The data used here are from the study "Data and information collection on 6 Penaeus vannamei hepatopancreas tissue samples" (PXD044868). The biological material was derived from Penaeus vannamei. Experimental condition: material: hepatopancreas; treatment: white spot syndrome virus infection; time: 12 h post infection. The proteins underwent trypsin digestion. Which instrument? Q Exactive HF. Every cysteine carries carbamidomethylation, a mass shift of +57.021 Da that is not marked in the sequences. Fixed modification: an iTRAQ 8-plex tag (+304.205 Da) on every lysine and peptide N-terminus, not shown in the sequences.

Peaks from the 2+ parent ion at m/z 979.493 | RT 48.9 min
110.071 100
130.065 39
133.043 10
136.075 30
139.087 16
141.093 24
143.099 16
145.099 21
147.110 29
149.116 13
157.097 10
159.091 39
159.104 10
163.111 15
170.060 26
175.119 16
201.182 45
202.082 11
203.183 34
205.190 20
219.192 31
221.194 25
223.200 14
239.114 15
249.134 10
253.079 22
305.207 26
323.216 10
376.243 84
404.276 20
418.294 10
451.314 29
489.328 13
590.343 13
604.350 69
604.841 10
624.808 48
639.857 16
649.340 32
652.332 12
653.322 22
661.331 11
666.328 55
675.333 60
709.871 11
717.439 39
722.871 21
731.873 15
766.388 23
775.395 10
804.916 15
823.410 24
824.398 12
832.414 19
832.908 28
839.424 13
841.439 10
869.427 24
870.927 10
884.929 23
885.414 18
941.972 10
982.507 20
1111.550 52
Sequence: ATGDGYLEHTLSNIY
ID confidence: high, 99%
Modified residues: only the fixed ones
Elemental formula: C80[13C]7H132N21[15N]O29
Theoretical neutral mass: 1956.9736 Da
Share of listed intensity explained: 39%
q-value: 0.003
Observed mass: 1956.971 Da
Annotated peaks:
376.24 → b1 +A
649.34 → b4 +TGD
869.43 → b6 +GY
982.51 → b7 +L
1111.55 → b8 +E
624.81 → b9++ +H
675.33 → b10++ +T
731.87 → b11++ +L
775.40 → b12++ +S
832.41 → b13++ +N
666.33 → b10-H2O++
722.87 → b11-H2O++
766.39 → b12-H2O++
823.41 → b13-H2O++
110.07 → Imm-H
136.08 → Imm-Y